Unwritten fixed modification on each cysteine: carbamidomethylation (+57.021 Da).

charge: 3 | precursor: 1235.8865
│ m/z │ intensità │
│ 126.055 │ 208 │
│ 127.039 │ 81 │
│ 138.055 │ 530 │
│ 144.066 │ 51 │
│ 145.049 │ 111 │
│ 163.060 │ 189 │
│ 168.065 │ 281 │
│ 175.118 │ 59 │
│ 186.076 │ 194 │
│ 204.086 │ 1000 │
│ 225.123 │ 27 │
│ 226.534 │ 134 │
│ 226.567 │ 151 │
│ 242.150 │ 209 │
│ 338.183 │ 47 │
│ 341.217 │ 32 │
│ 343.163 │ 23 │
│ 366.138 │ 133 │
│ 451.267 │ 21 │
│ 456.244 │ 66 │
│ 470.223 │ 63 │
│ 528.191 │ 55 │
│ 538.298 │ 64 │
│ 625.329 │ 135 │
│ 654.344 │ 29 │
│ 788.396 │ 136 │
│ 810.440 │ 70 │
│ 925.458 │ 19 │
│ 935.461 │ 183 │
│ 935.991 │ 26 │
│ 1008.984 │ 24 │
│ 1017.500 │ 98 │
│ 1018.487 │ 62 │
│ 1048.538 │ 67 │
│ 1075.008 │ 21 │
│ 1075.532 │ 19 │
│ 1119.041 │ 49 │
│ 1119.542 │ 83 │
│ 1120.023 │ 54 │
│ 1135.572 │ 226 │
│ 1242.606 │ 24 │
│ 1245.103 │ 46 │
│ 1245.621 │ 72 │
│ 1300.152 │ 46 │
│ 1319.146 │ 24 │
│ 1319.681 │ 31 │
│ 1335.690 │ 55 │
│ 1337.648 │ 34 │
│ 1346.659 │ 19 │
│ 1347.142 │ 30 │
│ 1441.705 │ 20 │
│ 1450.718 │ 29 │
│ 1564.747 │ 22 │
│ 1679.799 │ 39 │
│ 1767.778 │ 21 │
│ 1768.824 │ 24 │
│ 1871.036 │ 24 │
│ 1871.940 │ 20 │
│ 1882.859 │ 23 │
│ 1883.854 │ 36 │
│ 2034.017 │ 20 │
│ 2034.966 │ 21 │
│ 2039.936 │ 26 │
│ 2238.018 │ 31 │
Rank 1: IQVDPTGVDN(HexNAc2Hex5)DTVSLFYSSLYR
ID confidence: 0.90
Alternatives: none close
Modified residues: an N-glycan of composition HexNAc2Hex5 on N10 | Molecular formula: C157H245N29O73 | Calculated monoisotopic mass: 3704.6351 Da | Precursor error: +0.7 ppm | Share of listed intensity explained: 71%
Fragment assignments:
138.055 ox HexNAc fragment
144.066 ox HexNAc fragment
168.065 ox HexNAc-2H2O
175.118 y1
186.076 ox HexNAc-H2O
204.086 ox HexNAc
225.123 b2-NH3
242.150 b2
338.183 y2
341.217 b3
343.163 internal-QVD
366.138 ox HexHexNAc
451.267 y3
456.244 b4
470.223 internal-PTGVD
528.191 ox Hex2HexNAc
538.298 y4
625.329 y5
654.344 b6
788.396 y6
810.440 b8
925.458 b9
935.461 y7
1008.984 y18-NH3++
1017.500 y18++
1048.538 y8
1075.008 y19++
1135.572 y9
1245.103 Y0++
1335.690 y11
1346.659 Y1++
1441.705 b14
1450.718 y12
1564.747 y13
1679.799 y14

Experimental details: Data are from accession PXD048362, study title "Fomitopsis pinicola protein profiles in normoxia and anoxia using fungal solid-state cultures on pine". The sample was prepared from Fomitopsis pinicola. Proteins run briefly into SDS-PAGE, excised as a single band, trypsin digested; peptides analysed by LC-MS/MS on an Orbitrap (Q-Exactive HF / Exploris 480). Protein digestion was performed with trypsin. MS/MS acquired on Orbitrap Exploris 480.